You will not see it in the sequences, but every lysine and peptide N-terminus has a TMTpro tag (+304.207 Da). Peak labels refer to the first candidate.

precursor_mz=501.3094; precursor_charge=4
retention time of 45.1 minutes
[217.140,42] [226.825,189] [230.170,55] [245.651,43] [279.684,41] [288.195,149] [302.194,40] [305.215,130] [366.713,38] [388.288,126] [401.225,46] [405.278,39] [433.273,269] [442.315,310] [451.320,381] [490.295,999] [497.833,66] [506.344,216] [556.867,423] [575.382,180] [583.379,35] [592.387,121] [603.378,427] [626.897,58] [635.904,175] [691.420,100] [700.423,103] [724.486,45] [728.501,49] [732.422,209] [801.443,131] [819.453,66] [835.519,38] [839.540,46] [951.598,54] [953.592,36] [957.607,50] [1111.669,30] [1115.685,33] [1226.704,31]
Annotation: 490.30 (b2); 603.38 (b3); 556.87 (y4^2); 451.32 (y1); 442.32 (y2^2); 433.27 (b1); 506.34 (y3^2); 732.42 (b4); 575.38 (a3); 635.90 (y6^2); 801.44 (b5-H2O); 305.22 (cleaved tag); 592.39 (y5^2); 700.42 (y7^2); 691.42 (y7-H2O^2); 819.45 (b5); 497.83 (y3-NH3^2); 626.90 (y6-H2O^2); 405.28 (a1); 583.38 (y5-H2O^2)
Best candidate: QGIESATQKK (confidence 0.99)
Molecular formula: C69[13C]21H155N17[15N]6O26
Monoisotopic mass: 2001.2040 Da
Bonds covered: 9 of 9
Neutral mass: 2001.208 Da
Order taken from the database: none

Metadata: Cleavage enzyme: trypsin. Data were collected on Orbitrap Fusion Lumos.